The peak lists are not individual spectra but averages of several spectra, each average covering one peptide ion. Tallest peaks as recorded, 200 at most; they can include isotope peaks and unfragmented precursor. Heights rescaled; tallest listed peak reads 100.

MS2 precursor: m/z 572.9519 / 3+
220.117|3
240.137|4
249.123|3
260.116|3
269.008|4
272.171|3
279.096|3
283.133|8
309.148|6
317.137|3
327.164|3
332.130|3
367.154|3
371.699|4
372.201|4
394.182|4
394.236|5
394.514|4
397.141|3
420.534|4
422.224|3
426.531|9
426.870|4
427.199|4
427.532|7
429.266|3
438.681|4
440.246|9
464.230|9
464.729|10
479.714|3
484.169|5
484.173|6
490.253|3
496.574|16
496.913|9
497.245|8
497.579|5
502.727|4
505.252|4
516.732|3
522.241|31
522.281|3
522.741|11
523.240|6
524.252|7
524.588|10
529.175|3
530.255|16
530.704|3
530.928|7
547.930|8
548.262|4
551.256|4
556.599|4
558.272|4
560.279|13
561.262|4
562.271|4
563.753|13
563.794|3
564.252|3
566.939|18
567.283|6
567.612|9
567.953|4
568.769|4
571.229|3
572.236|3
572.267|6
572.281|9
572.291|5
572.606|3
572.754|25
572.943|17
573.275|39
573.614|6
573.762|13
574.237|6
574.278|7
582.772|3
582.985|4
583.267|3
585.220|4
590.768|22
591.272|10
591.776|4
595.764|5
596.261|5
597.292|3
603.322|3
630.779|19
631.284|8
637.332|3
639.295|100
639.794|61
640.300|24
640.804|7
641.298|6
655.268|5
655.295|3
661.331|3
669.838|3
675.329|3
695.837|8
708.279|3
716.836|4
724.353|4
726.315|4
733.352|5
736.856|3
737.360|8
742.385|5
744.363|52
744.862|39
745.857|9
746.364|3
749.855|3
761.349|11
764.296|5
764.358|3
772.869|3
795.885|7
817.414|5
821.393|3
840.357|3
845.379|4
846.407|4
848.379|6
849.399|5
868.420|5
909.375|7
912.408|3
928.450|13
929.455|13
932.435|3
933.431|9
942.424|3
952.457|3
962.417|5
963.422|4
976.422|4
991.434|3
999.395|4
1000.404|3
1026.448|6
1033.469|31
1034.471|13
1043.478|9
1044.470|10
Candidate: GATPLPHN[Deamidated]GEGAGERPR (firm)
Mods: deamidation on N8
Annotation:
272.171	y2
742.385	y7
371.699	y7 2+
928.450	y9
464.729	y9 2+
1043.478	y10
522.241	y10 2+
590.768	y11 2+
639.295	y12 2+
695.837	y13 2+
744.363	y14 2+
496.574	y14 3+
530.255	y15 3+
327.164	b4
440.246	b5
846.407	b9
516.732	b11 2+
1026.448	y10-NH3
630.779	y12-NH3 2+
821.393	y16-H2O 2+
309.148	b4-H2O
479.714	b10-NH3 2+
566.939	precursor-H2O 3+
572.943	precursor 3+
560.279	internal PLPHN[Deamidated]
372.201	y7 2+ isotope
496.913	y14 3+ isotope
497.245	y14 3+ 2nd isotope
497.579	y14 3+ 3rd isotope
522.741	y10 2+ isotope
523.240	y10 2+ 2nd isotope
567.283	precursor-H2O 3+ isotope
567.612	precursor-H2O 3+ 2nd isotope
567.953	precursor-H2O 3+ 3rd isotope
591.272	y11 2+ isotope
591.776	y11 2+ 2nd isotope
631.284	y12-NH3 2+ isotope
639.794	y12 2+ isotope
640.300	y12 2+ 2nd isotope
640.804	y12 2+ 3rd isotope
744.862	y14 2+ isotope
929.455	y9 isotope
1044.470	y10 isotope

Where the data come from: Sample from Zea mays. Fragmentation was carried out by CID.